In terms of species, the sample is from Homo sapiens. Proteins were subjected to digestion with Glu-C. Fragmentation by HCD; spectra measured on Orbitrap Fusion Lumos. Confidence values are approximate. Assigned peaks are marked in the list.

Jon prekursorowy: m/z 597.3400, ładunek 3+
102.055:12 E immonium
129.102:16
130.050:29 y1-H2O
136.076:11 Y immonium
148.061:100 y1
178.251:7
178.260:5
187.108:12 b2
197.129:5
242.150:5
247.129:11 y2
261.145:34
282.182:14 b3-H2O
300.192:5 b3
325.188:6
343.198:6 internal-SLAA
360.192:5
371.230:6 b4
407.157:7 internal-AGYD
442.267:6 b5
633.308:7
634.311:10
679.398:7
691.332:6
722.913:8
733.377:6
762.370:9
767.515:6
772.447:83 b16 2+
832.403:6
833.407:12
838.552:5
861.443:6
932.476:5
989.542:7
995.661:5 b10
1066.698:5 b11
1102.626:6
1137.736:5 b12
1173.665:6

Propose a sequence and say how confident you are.
VSLAALKKALAAAGYDVE
How sure: confident, 99%
Lower-ranked matches: nothing close

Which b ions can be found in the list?
b2, b3, b4, b5, b10, b11, b12 and b16.